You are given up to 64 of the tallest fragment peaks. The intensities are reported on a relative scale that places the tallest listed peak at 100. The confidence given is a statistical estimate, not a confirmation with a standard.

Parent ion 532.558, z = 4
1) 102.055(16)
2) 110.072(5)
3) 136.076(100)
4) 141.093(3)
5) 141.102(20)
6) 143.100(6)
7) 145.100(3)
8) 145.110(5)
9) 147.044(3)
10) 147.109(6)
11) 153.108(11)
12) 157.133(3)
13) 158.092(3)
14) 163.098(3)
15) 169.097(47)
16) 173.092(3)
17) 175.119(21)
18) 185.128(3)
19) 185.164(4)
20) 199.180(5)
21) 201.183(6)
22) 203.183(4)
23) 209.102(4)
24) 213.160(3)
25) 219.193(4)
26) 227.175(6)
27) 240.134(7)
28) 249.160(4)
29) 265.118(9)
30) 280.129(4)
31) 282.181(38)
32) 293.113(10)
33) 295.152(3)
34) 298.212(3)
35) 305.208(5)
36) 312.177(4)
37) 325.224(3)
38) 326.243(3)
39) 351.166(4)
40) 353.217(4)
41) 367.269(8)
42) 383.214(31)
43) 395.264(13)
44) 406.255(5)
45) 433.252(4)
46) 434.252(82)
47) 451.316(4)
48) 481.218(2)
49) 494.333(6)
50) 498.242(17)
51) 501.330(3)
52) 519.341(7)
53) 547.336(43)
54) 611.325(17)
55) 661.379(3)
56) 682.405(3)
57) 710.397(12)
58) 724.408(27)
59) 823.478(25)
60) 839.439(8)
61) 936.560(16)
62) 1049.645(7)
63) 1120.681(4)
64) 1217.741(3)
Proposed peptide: [iTRAQ8plex]-EIYEAPALLVLIDAHR
Confidence: 99%
Modifications: an iTRAQ 8-plex tag on the N-terminus
Monoisotopic mass: 2126.2042 Da
Intensity explained: 86%
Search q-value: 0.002
Source protein: Argininosuccinate synthase (argG, B0JM14)
Residues: 272-287
Observed mass: 2126.203 Da
Order taken from the database: none
Identified fragments:
1) 102.055(16) = immonium E
2) 110.072(5) = immonium H
3) 136.076(100) = immonium Y
4) 141.093(3) = n/a
5) 141.102(20) = internal AP-CO
6) 143.100(6) = n/a
7) 145.100(3) = n/a
8) 145.110(5) = n/a
9) 147.044(3) = n/a
10) 147.109(6) = n/a
11) 153.108(11) = n/a
12) 157.133(3) = internal AL-CO
13) 158.092(3) = y1-NH3
14) 163.098(3) = n/a
15) 169.097(47) = internal AP
16) 173.092(3) = n/a
17) 175.119(21) = y1
18) 185.128(3) = internal AL
19) 185.164(4) = internal LV-CO
20) 199.180(5) = internal LL-CO
21) 201.183(6) = n/a
22) 203.183(4) = n/a
23) 209.102(4) = internal AH
24) 213.160(3) = internal LV
25) 219.193(4) = n/a
26) 227.175(6) = internal LL
27) 240.134(7) = internal APA
28) 249.160(4) = n/a
29) 265.118(9) = internal YE-CO
30) 280.129(4) = n/a
31) 282.181(38) = internal PAL
32) 293.113(10) = internal YE
33) 295.152(3) = y2-NH3
34) 298.212(3) = internal ALL
35) 305.208(5) = n/a
36) 312.177(4) = y2
37) 325.224(3) = n/a
38) 326.243(3) = internal LLV
39) 351.166(4) = n/a
40) 353.217(4) = internal APAL
41) 367.269(8) = n/a
42) 383.214(31) = y3
43) 395.264(13) = internal PALL
44) 406.255(5) = a1
45) 433.252(4) = n/a
46) 434.252(82) = b1
47) 451.316(4) = n/a
48) 481.218(2) = y4-NH3
49) 494.333(6) = internal PALLV
50) 498.242(17) = y4
51) 501.330(3) = n/a
52) 519.341(7) = a2
53) 547.336(43) = b2
54) 611.325(17) = y5
55) 661.379(3) = n/a
56) 682.405(3) = a3
57) 710.397(12) = b3
58) 724.408(27) = y6
59) 823.478(25) = y7
60) 839.439(8) = b4
61) 936.560(16) = y8
62) 1049.645(7) = y9
63) 1120.681(4) = y10
64) 1217.741(3) = y11

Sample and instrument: Source organism: Microcystis aeruginosa. Conditions of this sample: strain: FACHB-905; material: cells; medium: BG-11 with varied phosphorus; time: 7 days; mixed conditions: phosphorus 5.4 mg/L (2 replicates), 0.054 mg/L (3 replicates), 0 mg/L (3 replicates); fraction: SCX fraction 9. Proteolysis: trypsin. Instrument = Q Exactive HF; fragmentation = HCD.